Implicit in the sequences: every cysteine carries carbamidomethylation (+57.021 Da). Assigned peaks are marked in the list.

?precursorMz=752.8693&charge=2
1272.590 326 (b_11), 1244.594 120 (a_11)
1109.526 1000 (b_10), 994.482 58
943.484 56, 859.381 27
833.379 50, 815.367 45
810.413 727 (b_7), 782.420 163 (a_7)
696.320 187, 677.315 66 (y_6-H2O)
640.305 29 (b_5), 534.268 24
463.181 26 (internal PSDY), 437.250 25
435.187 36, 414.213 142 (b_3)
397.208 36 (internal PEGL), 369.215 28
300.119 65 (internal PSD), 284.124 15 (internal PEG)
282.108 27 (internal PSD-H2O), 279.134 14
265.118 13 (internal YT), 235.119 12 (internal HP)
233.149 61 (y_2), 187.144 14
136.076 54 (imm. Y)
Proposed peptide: YLHPEGLPSDYTI
Reliability: very high, 99%
Could also be: none
Modifications: none
Formula: C70H101N15O22
Calculated mass: 1503.7246 Da
Mass error: -0.3 ppm
Explained intensity: 84%
Bond coverage: 5 of 12
From protein: Collagen alpha-1(XIV) chain (COL14A1, Q05707)
Residues: 1276-1288
Protein's organism: Homo sapiens
Termini: one end was not made by the enzyme
Residues the ladder does not order: Y1-H3, P4-E5, G6-L7, P8-D10, T12-I13

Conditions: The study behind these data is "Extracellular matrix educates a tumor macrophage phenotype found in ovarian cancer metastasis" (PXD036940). The biological material was derived from Homo sapiens. The study asks whether the tumor extracellular matrix directly educates tumor-associated macrophage phenotypes in ovarian cancer omental metastasis. Patient metastatic tissues were decellularized, and their ECM composition was profiled by ECM-focused proteomics; these profiles were grouped into ECM composition groups and related to disease score and immune cell counts. Monocytes were then cultured on the decellularized tissues. Sample conditions: clinical group: ovarian cancer metastasis; extract: ECM enrichment, urea solubilization, trypsin digest. The proteins underwent trypsin digestion. Acquisition was done on Q Exactive.